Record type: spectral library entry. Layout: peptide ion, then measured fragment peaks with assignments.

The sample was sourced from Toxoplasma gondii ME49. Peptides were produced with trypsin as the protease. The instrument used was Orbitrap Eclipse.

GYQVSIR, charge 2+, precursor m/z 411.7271
(72.081, 23) (immonium V)
(74.060, 2)
(84.044, 20) (immonium Q-17)
(84.081, 9)
(86.096, 28) (immonium L/I)
(101.071, 36) (immonium Q)
(110.071, 7)
(112.087, 4) (immonium R-17)
(113.071, 7)
(115.086, 3)
(116.071, 4)
(120.081, 11)
(129.065, 4)
(129.102, 10)
(130.086, 3)
(136.075, 93) (immonium Y)
(143.118, 8)
(145.097, 3)
(147.044, 2)
(147.113, 5)
(156.112, 3)
(158.092, 7) (y1-17)
(159.091, 3)
(171.113, 4)
(173.129, 7) (internal-SI-28)
(175.119, 41) (y1)
(182.128, 4)
(183.113, 12) (internal-SI-18)
(193.097, 100) (a2)
(200.139, 5) (internal-QV-28)
(201.123, 7) (internal-SI)
(207.113, 4)
(211.107, 3)
(219.111, 4)
(221.092, 9) (b2)
(228.134, 4) (internal-QV)
(238.118, 3)
(271.177, 8) (y2-17)
(272.173, 2)
(282.181, 3)
(288.203, 11) (y2)
(292.128, 3) (internal-YQ)
(292.679, 24) (y5-18^2)
(344.168, 3)
(349.150, 5) (b3)
(358.208, 6) (y3-17)
(361.200, 4)
(365.220, 2)
(375.235, 48) (y3)
(402.719, 2) (p-18^2)
(405.726, 4)
(457.274, 3) (y4-17)
(471.240, 3)
(471.739, 3)
(474.228, 3)
(474.303, 56) (y4)
(567.325, 3)
(584.350, 11) (y5-18)
(585.335, 28) (y5-17)
(602.361, 76) (y5)
(652.319, 17)
(694.351, 3)
(723.353, 15)
(751.386, 2)
P(correct): 99%